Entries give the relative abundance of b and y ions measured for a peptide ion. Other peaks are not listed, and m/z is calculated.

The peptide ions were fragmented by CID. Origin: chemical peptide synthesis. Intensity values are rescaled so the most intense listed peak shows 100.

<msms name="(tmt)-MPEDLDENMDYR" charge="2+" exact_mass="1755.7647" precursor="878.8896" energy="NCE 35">
<mz>338.182 361.211 414.171 453.209 458.263 471.685 528.227 584.250 585.740 587.306 650.262 698.293 702.333 815.417 827.335 930.444 942.362 1055.446 1059.487 1170.473 1173.530 1299.516 1304.570 1396.568 1419.597 1582.660</mz>
<RelativeIntensity>64 26 3 3 3 1 3 2 26 13 3 17 66 34 54 57 6 61 20 13 7 3 3 66 100 6</RelativeIntensity>
<label>"y2" "b1" "y6 2+" "y3" "b2" "y7 2+" "y8 2+" "y4" "y9 2+" "b3" "y10 2+" "y5" "b4" "b5" "y6" "b6" "y7" "y8" "b7" "y9" "b8" "y10" "b9" "y11" "b10" "b11"</label>
</msms>

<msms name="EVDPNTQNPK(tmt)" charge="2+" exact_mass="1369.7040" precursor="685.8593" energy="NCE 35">
<mz>344.145 376.276 441.198 465.764 473.328 514.290 555.241 571.804 587.371 621.338 656.289 715.430 784.347 816.478 898.390 930.521</mz>
<RelativeIntensity>13 21 5 8 61 100 11 61 63 13 21 11 16 11 8 3</RelativeIntensity>
<label>"b3" "y1" "b4" "y6 2+" "y2" "y7 2+" "b5" "y8 2+" "y3" "y9 2+" "b6" "y4" "b7" "y5" "b8" "y6"</label>
</msms>

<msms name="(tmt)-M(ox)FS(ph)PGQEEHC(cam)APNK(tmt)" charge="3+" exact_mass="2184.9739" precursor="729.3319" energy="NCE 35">
<mz>329.708 376.276 377.206 478.253 490.319 524.274 542.774 587.371 607.295 658.409 671.325 684.778 691.272 699.835 748.362 764.794 788.325 800.312 818.439 845.347 848.839 905.395 905.860 955.498 973.405 1084.541 1102.448 1231.490</mz>
<RelativeIntensity>3 8 4 11 3 3 5 58 7 27 10 16 36 8 100 11 1 28 16 1 2 2 4 4 3 3 4 4</RelativeIntensity>
<label>"y4 2+" "y1" "b1" "y6 2+" "y2" "b2" "y7 2+" "y3" "y8 2+" "y4" "y9 2+" "b9 2+" "b3" "y10 2+" "y11 2+" "b10 2+" "b4" "b11 2+" "y5" "b5" "b12 2+" "y13 2+" "b13 2+" "y6" "b6" "y7" "b7" "b8"</label>
</msms>

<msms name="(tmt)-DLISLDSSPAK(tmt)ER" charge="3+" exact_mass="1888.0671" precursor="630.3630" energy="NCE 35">
<mz>345.197 415.258 458.281 502.290 559.804 571.365 616.346 658.397 659.862 716.404 771.481 772.946 793.464 829.509 857.985 886.508 973.540 1003.573 1060.572</mz>
<RelativeIntensity>5 9 7 100 3 10 4 5 4 5 3 7 3 6 22 45 1 1 2</RelativeIntensity>
<label>"b1" "y5 2+" "b2" "y7 2+" "y8 2+" "b3" "y9 2+" "b4" "y10 2+" "y11 2+" "b5" "y12 2+" "b11 2+" "y5" "b12 2+" "b6" "b7" "y7" "b8"</label>
</msms>

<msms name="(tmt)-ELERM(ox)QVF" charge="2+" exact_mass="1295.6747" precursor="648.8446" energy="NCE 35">
<mz>265.155 359.213 379.224 413.200 452.742 469.742 472.297 516.771 540.249 566.305 601.339 696.350 757.441 825.392 904.476 938.476 1131.603</mz>
<RelativeIntensity>2 8 2 9 6 3 7 25 3 100 36 12 7 3 2 10 1</RelativeIntensity>
<label>"y2" "b1" "b4 2+" "y6 2+" "b5 2+" "y7 2+" "b2" "b6 2+" "y4" "b7 2+" "b3" "y5" "b4" "y6" "b5" "y7" "b7"</label>
</msms>

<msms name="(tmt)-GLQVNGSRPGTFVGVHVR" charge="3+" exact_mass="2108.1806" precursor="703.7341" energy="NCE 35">
<mz>255.661 274.187 287.192 400.276 411.246 457.764 486.275 510.315 521.304 528.334 534.801 567.336 569.830 598.341 612.852 627.403 648.865 656.368 666.405 684.878 722.399 741.446 771.933 791.434 798.467 800.444 813.473 849.978 855.463 885.499 912.005 914.521 918.508 968.042 971.542 1041.600 1068.595 1698.949</mz>
<RelativeIntensity>2 3 4 10 6 1 2 3 46 28 5 16 2 5 25 19 9 7 16 4 5 18 9 17 7 59 11 100 19 12 7 5 70 48 4 3 61 2</RelativeIntensity>
<label>"y4 2+" "y2" "b1" "b2" "y3" "y8 2+" "y9 2+" "y4" "b8 2+" "b3" "y10 2+" "y5" "b9 2+" "b10 2+" "y11 2+" "b4" "b11 2+" "y12 2+" "y6" "y13 2+" "b12 2+" "b5" "b13 2+" "y15 2+" "b6" "b14 2+" "y7" "b15 2+" "y16 2+" "b7" "y17 2+" "y8" "b16 2+" "b17 2+" "y9" "b8" "y10" "b15"</label>
</msms>

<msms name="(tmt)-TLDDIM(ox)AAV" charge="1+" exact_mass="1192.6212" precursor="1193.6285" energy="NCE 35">
<mz>444.302 559.329 674.356 787.440 934.475 1005.512 1076.550</mz>
<RelativeIntensity>4 42 79 48 31 51 100</RelativeIntensity>
<label>"b2" "b3" "b4" "b5" "b6" "b7" "b8"</label>
</msms>

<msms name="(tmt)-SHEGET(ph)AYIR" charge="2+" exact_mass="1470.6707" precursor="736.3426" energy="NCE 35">
<mz>288.203 317.202 385.188 416.684 445.194 451.266 454.261 475.695 522.303 578.245 583.304 592.745 640.325 649.287 703.317 769.368 832.360 889.382 950.382 1018.424 1021.419 1155.483 1184.482 1297.566</mz>
<RelativeIntensity>11 11 2 2 1 27 14 2 100 7 46 5 6 6 13 28 2 22 2 2 4 6 13 11</RelativeIntensity>
<label>"y2" "b1" "b5 2+" "y6 2+" "y7 2+" "y3" "b2" "b6 2+" "y4" "y9 2+" "b3" "b8 2+" "b4" "b9 2+" "y5" "b5" "y6" "y7" "b6" "y8" "b7" "y9" "b8" "b9"</label>
</msms>

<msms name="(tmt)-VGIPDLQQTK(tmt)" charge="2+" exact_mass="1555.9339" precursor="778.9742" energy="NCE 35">
<mz>329.239 376.276 386.260 477.323 499.344 529.806 605.382 711.424 733.441 824.508 846.525 952.567 961.552 1058.604 1080.625 1171.688 1181.673 1228.710</mz>
<RelativeIntensity>9 6 30 7 42 2 7 36 5 4 46 6 3 100 4 3 2 20</RelativeIntensity>
<label>"b1" "y1" "b2" "y2" "b3" "y7 2+" "y3" "b5" "y4" "b6" "y5" "b7" "y6" "y7" "b8" "y8" "b9" "y9"</label>
</msms>

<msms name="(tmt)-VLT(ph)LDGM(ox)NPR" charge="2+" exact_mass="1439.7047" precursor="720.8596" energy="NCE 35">
<mz>272.172 329.239 353.153 386.215 409.695 442.323 500.202 533.250 556.744 590.271 623.337 705.298 736.421 818.383 851.448 908.469 999.397 1055.505 1112.481 1169.547 1266.600</mz>
<RelativeIntensity>14 13 1 7 1 17 3 7 5 100 36 24 3 60 69 5 6 6 5 9 5</RelativeIntensity>
<label>"y2" "b1" "y6 2+" "y3" "y7 2+" "b2" "y8 2+" "y4" "y9 2+" "y5" "b3" "y6" "b4" "y7" "b5" "b6" "y8" "b7" "y9" "b8" "b9"</label>
</msms>

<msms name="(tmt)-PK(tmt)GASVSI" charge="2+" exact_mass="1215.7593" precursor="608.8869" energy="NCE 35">
<mz>219.134 406.773 450.289 499.824 543.340 684.481 741.502 812.539 890.551 899.571 998.640</mz>
<RelativeIntensity>3 20 72 87 100 3 1 4 1 4 5</RelativeIntensity>
<label>"y2" "b4 2+" "b5 2+" "b6 2+" "b7 2+" "b2" "b3" "b4" "y7" "b5" "b6"</label>
</msms>